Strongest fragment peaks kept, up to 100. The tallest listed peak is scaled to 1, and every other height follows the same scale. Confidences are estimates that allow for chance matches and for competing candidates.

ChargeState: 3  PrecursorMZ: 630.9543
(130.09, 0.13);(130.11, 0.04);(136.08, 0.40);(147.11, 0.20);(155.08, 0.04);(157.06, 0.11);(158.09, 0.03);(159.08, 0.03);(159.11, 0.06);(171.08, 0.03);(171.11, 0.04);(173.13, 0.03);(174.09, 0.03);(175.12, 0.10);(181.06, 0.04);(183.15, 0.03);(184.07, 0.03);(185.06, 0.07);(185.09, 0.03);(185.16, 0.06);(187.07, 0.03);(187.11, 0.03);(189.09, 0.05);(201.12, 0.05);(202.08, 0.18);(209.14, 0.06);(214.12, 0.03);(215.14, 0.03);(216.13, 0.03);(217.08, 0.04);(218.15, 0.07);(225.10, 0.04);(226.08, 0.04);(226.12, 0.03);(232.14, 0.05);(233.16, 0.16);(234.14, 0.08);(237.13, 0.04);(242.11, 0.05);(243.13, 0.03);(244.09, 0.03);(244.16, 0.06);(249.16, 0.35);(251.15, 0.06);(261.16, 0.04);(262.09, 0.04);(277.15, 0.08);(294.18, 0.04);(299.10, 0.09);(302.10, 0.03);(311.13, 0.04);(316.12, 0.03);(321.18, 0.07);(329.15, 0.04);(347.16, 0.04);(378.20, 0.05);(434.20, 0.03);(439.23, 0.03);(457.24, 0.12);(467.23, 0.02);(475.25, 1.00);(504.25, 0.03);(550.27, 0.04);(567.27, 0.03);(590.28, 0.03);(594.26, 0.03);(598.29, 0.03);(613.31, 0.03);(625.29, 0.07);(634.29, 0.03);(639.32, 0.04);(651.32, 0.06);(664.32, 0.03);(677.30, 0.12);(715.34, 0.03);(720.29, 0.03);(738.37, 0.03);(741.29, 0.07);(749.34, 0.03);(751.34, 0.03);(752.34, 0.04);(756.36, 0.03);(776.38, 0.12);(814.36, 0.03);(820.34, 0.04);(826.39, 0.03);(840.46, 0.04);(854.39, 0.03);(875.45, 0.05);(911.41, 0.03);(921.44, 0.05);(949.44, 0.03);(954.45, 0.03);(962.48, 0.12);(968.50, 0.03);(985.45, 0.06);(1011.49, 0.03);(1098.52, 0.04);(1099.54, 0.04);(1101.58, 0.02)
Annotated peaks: y1-NH3 (130.09), y1 (147.11), internal-PG (155.08), internal-SV-CO (159.11), a2 (174.09), b2-H2O (184.07), b2-NH3 (185.06), internal-SV (187.11), internal-TD-CO (189.09), b2 (202.08), y2-H2O (216.13), internal-TD (217.08), internal-HS (225.10), y2 (234.14), internal-PGS (242.11), internal-LH (251.15), internal-NM[Oxidation] (262.09), b3-NH3 (299.10), b3 (316.12), y3 (321.18), internal-PGSS (329.15), y4 (378.20), y5-H2O (457.24), internal-TDLH (467.23), y5 (475.25), y11 2+ (550.27), y6 (590.28), p-NH3 3+ (625.29), y13 2+ (664.32), y7 (677.30), y8 (776.38), y9 (875.45), y10 (962.48), y11 (1099.54)
Ranking:
#1 SNNM[Oxidation]TDLHSVVSDPGSSK 0.99
Mods: oxidation on M4
Molecular formula: C75H123N23O32S
Precursor error: -0.8 ppm
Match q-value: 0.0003
Source protein: Putative transcription factor SEF1 (SEF1, P34228)
Residues: 1045-1062
Taxon: Saccharomyces cerevisiae
Measured neutral mass: 1889.841 Da
Residues whose order the peaks leave open: S1-N2, M4-T5, D6-L7

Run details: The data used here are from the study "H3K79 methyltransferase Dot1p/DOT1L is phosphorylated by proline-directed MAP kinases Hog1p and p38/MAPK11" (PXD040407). Organism(s): Saccharomyces cerevisiae. Peptides analysed by nano-LC-MS/MS with HCD on an Orbitrap (Q Exactive). Conditions of this sample: material: purified Dot1p protein (gel band). enzyme=trypsin. The peptides were measured on Q Exactive HF.